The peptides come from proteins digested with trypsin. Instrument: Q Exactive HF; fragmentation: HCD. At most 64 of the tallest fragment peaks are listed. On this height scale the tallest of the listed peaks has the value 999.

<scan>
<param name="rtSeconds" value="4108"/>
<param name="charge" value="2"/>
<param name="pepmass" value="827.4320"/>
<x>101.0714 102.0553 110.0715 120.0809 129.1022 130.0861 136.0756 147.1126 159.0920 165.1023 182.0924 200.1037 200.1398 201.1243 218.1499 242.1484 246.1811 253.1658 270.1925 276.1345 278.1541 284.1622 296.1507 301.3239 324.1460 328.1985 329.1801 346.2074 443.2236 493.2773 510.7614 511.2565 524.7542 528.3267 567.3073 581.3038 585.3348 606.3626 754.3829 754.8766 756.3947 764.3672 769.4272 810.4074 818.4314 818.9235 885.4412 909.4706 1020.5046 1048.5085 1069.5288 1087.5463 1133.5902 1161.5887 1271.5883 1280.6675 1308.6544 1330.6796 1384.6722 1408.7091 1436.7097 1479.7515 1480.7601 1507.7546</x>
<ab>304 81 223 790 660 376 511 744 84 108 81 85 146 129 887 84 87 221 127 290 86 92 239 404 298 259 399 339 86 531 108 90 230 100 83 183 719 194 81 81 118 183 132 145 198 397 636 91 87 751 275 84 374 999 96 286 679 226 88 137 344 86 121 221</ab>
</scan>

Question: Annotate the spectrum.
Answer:
* 147.1126 = y(1)
* 218.1499 = y(2)
* 346.2074 = y(3)
* 493.2773 = y(4)
* 606.3626 = y(5)
* 769.4272 = y(6)
* 1069.5288 = y(9)
* 1271.5883 = y(11)
* 1384.6722 = y(12)
* 270.1925 = b(2)
* 585.3348 = b(5)
* 756.3947 = b(7)
* 885.4412 = b(8)
* 443.2236 = b(8)(2+)
* 1048.5085 = b(9)
* 524.7542 = b(9)(2+)
* 1161.5887 = b(10)
* 581.3038 = b(10)(2+)
* 1308.6544 = b(11)
* 1436.7097 = b(12)
* 1507.7546 = b(13)
* 754.3829 = b(13)(2+)
* 129.1022 = y(1)-H2O
* 130.0861 = y(1)-NH3
* 200.1398 = y(2)-H2O
* 201.1243 = y(2)-NH3
* 328.1985 = y(3)-H2O
* 329.1801 = y(3)-NH3
* 253.1658 = b(2)-NH3
* 1020.5046 = a(9)
* 1133.5902 = a(10)
* 1280.6675 = a(11)
* 1479.7515 = a(13)
* 818.4314 = p-H2O(2+)
* 818.9235 = p-NH3(2+)
* 200.1037 = internal-QA
* 276.1345 = internal-FQ
* 101.0714 = immonium Q
* 102.0553 = immonium E
* 120.0809 = immonium F
* 136.0756 = immonium Y
* 1480.7601 = a(13) iso1

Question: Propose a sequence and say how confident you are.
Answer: {"LRLSDGNEYLFQAK": "confident, 99%"}